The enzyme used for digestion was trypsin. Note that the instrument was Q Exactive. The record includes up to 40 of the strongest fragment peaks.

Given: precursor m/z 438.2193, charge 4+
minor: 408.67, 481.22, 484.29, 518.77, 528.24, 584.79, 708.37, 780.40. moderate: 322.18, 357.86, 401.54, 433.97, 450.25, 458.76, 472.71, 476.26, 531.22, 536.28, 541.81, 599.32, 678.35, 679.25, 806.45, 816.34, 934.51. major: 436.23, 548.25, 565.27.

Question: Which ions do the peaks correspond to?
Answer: 322.18 (y(2) +FR); 436.23 (y(3) +N); 565.27 (y(4) +E); 678.35 (y(5) +L); 806.45 (y(6) +K); 934.51 (y(7) +Q); 536.28 (y(8)(2+) +H); 357.86 (y(8)(3+)); 401.54 (y(9)(3+) +M); 548.25 (b(4)); 816.34 (b(6) +MH); 408.67 (b(6)(2+)); 472.71 (b(7)(2+) +Q); 458.76 (y(7)-18(2+)); 531.22 (b(4)-17); 528.24 (b(8)-17(2+)); 433.97 (p-17(4+))

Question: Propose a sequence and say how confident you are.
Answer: RFEDMHQKLENFR (99%)

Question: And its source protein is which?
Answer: 12S seed storage protein CRD (CRD, Q9ZWA9), residues 134 to 146 (not unique: other genes encoding it, 2).

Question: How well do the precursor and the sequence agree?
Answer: The m/z calculates to 438.2177, so the error is +3.7 ppm.

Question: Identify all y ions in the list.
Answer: y2, y3, y4, y5, y6, y7, y8 and y9.

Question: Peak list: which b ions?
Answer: b4, b6 and b7.